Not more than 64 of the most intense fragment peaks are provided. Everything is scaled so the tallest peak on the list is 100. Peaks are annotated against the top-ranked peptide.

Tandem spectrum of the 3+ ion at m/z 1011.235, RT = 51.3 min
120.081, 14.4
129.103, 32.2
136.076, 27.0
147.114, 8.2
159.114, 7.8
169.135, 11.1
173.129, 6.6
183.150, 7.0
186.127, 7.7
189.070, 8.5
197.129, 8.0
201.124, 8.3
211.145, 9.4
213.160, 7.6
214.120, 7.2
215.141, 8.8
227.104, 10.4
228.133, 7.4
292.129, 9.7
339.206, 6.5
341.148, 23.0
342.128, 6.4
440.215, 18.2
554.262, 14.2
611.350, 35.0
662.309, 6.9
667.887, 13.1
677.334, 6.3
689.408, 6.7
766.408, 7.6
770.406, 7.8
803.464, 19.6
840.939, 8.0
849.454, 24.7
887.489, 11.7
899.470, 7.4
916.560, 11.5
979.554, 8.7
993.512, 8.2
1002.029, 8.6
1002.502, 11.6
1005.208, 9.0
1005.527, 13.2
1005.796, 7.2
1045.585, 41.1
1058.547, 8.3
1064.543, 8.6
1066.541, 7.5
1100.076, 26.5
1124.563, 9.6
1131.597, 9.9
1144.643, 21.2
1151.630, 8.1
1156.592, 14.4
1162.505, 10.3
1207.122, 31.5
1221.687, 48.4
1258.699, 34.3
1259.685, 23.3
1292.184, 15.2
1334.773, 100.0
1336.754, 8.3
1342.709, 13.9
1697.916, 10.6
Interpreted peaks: 147.114 [y1]; 173.129 [y3++]; 689.408 [y7]; 803.464 [y8]; 916.560 [y9]; 1045.585 [y10]; 1144.643 [y11]; 1258.699 [y12]; 1697.916 [y16]; 849.454 [y16++]; 197.129 [b2]; 339.206 [b4]; 979.554 [b9]; 1221.687 [b11]; 611.350 [b11++]; 1334.773 [b12]; 667.887 [b12++]; 887.489 [b16++]; 1058.547 [b19++]; 129.103 [y1-H2O]; 840.939 [y16-NH3++]; 169.135 [a2]; 1005.208 [precursor-H2O+++]; 183.150 [int IP-CO]; 201.124 [int TV]; 211.145 [int IP]; 214.120 [int NV]; 227.104 [int PE]; 228.133 [int IN]; 341.148 [int PEN]; 440.215 [int PENV]; 554.262 [int PENVN]
Best hit: PVAALIREEIEIPENVNVEINGSTVVVK 90%
Modifications: none; Chemical formula: C134H227N35O44; Theoretical neutral mass: 3030.6601 Da; Matched intensity: 61%; Source protein: Large ribosomal subunit protein uL6 (rpl6, Q6LXD7); Residues: 2-29; Protein's organism: Methanococcus maripaludis; Measured neutral mass: 3030.683 Da; Order taken from the database: P1-V2, L5-E9, I10-E11, P13-V16, G22-V25

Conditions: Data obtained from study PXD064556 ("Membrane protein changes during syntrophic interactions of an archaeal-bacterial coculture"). The study's record names Nitratidesulfovibrio vulgaris str. Hildenborough and Methanococcus maripaludis S2. The study examines how membrane proteins change when the methanogenic archaeon Methanococcus maripaludis grows in syntrophic coculture with the bacterium Desulfovibrio vulgaris. Monocultures of each partner and cocultures were grown anaerobically in CCMA medium to stationary phase, in 5 biological replicates each, and analysed by label-free proteomics. For digestion, trypsin was used. The instrument in this experiment was Orbitrap Exploris 480; ions were fragmented by HCD.